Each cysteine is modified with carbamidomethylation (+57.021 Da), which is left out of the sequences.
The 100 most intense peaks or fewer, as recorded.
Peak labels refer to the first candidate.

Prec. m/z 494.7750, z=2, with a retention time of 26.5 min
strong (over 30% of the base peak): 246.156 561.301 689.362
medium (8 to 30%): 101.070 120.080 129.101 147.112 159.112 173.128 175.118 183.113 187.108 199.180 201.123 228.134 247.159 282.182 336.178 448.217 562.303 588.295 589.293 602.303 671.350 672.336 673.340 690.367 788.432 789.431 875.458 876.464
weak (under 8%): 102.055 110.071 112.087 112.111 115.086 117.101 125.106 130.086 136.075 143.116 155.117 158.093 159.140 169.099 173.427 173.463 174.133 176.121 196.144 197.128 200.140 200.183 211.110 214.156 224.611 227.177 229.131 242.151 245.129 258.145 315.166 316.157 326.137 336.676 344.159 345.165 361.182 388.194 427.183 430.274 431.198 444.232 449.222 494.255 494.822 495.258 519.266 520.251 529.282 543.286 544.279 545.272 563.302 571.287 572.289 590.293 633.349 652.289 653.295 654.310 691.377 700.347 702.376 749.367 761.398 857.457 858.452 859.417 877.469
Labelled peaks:
175.118	y1 +R
246.156	y2 +A
361.182	y3 +D
448.217	y4 +S
224.611	y4²⁺
561.301	y5 +L
689.362	y6 +Q
788.432	y7 +V
875.458	y8 +S
201.123	b2 +LS
158.093	y1-NH3
229.131	y2-NH3
344.159	y3-NH3
543.286	y5-H2O
544.279	y5-NH3
671.350	y6-H2O
672.336	y6-NH3
336.178	y6-H2O²⁺
336.676	y6-NH3²⁺
857.457	y8-H2O
183.113	b2-H2O
282.182	b3-H2O
173.128	a2
159.112	int SV-CO
187.108	int SV
200.140	int VQ-CO
214.156	int QL-CO
228.134	int VQ
242.151	int QL
315.166	int SVQ
101.070	Q immonium
112.087	R-NH3 immonium
174.133	a2 M+1
176.121	y1 M+1
247.159	y2 M+1
449.222	y4 M+1
562.303	y5 M+1
563.302	y5 M+2
673.340	y6-NH3 M+1
690.367	y6 M+1
789.431	y7 M+1
876.464	y8 M+1
877.469	y8 M+2
Leading candidate: LSVQLSDAR
Match probability: 99%
Mods: none
Formula: C41H73N13O15
Calculated monoisotopic mass: 987.5349 Da
Bonds covered: 8 of 8
Protein match: CUE domain-containing protein 2 (Cuedc2, Q9CXX9)
Organism: Mus musculus

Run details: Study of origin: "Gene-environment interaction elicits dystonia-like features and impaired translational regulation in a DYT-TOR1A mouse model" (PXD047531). Sample source (organism): Mus musculus. Experimental condition: material: cerebral cortex; treatment: naive (no nerve injury); fraction: 5. The sample was digested using trypsin. Fragmentation was carried out by HCD, with Orbitrap Fusion as the instrument.